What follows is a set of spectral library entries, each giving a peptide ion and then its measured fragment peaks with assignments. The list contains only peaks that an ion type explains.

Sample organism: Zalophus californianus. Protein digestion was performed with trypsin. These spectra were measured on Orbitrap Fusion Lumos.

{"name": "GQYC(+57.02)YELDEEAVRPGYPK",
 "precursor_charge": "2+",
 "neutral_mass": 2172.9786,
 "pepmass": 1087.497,
 "mz": [133.043,136.076,169.061,186.088,226.156,244.167,296.108,324.103,349.152,453.148,561.305,717.408,816.475,887.511,1016.560,1145.603,1260.630,1373.723,1484.754,1485.722,1502.763,1825.840],
 "relInt": [1088,3335,1714,10000,1262,4546,2537,6328,3550,2306,3672,3640,2323,2910,3030,5981,6899,5791,1379,1702,3733,1602],
 "ann": ["C(cam) immonium","Y immonium","b2-17","b2","y2-18","y2","int(YC(+57.02)-28)","int(YC(+57.02))","b3","int(C(+57.02)YE)","y5","y6","y7","y8","y9","y10","y11","y12","y13-18","y13-17","y13","y15"]}
Probability: 99%

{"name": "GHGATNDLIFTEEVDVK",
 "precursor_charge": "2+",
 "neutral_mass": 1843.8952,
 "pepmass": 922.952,
 "mz": [110.071,120.081,129.102,130.087,147.113,167.093,195.088,246.183,252.109,323.146,361.209,460.274,507.209,589.327,653.259,749.327,766.351,819.412,879.443,966.488,1026.503,1599.738,1650.807],
 "relInt": [2275,1482,2776,2220,3594,3538,10000,4294,4814,2136,2396,1965,1213,1721,1329,1592,2495,1328,2585,1971,1565,1283,1521],
 "ann": ["H immonium","F immonium","y1-18","y1-17","y1","a2","b2","y2","b3","b4","y3","y4","int(FTEE)","y5","b7","b8-17","b8","y7","b9","y8","b10","b15","y15"]}
Probability: 99%

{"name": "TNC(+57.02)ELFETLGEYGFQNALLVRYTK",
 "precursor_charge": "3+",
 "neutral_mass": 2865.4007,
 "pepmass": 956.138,
 "mz": [102.055,120.081,129.103,133.043,136.076,199.072,216.099,300.158,360.158,376.132,378.169,403.167,404.126,488.149,505.176,567.330,666.398,779.482,892.567,963.606,1077.646,1188.685,1205.709,1206.710,1352.776,1353.778,1409.798,1410.803,1572.866,1573.863,1758.933,1759.931],
 "relInt": [1537,10000,2104,3794,6353,2163,6113,1521,2534,2725,1793,3608,1399,1654,1702,4001,2932,3765,2734,2334,3782,2595,2808,3198,1444,2120,4612,6587,2397,4111,1967,3914],
 "ann": ["E immonium","F immonium","y1-18","C(cam) immonium","Y immonium","b2-17","b2","int(LGE)","int(FET-18)","b3","int(FET)","int(C(+57.02)EL)","int(NC(+57.02)E)","b4-17","b4","y4","y5","y6","y7","y8","y9","y10-17","y10","y10 iso1","y11","y11 iso1","y12","y12 iso1","y13","y13 iso1","y15","y15 iso1"]}
Probability: 99%